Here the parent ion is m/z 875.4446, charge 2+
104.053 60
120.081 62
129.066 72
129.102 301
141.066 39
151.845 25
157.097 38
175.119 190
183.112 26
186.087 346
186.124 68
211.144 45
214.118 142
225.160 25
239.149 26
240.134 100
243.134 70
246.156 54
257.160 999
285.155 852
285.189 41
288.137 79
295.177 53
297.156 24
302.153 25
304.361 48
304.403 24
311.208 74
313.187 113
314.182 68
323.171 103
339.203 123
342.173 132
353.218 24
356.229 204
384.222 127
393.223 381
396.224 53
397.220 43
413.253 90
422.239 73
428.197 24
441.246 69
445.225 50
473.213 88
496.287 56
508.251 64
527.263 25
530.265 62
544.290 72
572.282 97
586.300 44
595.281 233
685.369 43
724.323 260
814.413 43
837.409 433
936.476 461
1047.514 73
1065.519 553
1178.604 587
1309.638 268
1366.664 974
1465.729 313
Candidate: AGGVVGMLEVIESDFAR (0.99)
Mods: none; Elemental formula: C76H124N20O25S; Intensity explained: 85%; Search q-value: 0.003
Peak annotations:
104.053 60 Imm-M
120.081 62 Imm-F
129.066 72 b(2)
129.102 301 GV-28 internal
141.066 39 unassigned
151.845 25 unassigned
157.097 38 GV internal
175.119 190 y(1)
183.112 26 unassigned
186.087 346 b(3)
186.124 68 unassigned
211.144 45 unassigned
214.118 142 GGV internal
225.160 25 unassigned
239.149 26 unassigned
240.134 100 unassigned
243.134 70 LE internal
246.156 54 y(2)
257.160 999 a(4)
285.155 852 b(4)
285.189 41 unassigned
288.137 79 VGM internal
295.177 53 unassigned
297.156 24 unassigned
302.153 25 GML internal
304.361 48 unassigned
304.403 24 unassigned
311.208 74 unassigned
313.187 113 GGVV internal
314.182 68 unassigned
323.171 103 unassigned
339.203 123 unassigned
342.173 132 unassigned
353.218 24 unassigned
356.229 204 a(5)
384.222 127 b(5)
393.223 381 y(3)
396.224 53 unassigned
397.220 43 unassigned
413.253 90 a(6)
422.239 73 unassigned
428.197 24 unassigned
441.246 69 b(6)
445.225 50 unassigned
473.213 88 unassigned
496.287 56 unassigned
508.251 64 y(4)
527.263 25 unassigned
530.265 62 unassigned
544.290 72 a(7)
572.282 97 b(7)
586.300 44 unassigned
595.281 233 y(5)
685.369 43 b(8)
724.323 260 y(6)
814.413 43 b(9)
837.409 433 y(7)
936.476 461 y(8)
1047.514 73 y(9)-18
1065.519 553 y(9)
1178.604 587 y(10)
1309.638 268 y(11)
1366.664 974 y(12)
1465.729 313 y(13)

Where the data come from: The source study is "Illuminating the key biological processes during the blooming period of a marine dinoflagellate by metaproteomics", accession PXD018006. Sample origin: Prorocentrum donghaiense. Recorded for this sample: material: cells (field phytoplankton); setting: coastal sea, dinoflagellate bloom area; extract: tryptic peptides, high-pH reversed-phase fraction. The protein sample was treated with trypsin for digestion. Instrument: Q Exactive HF, HCD.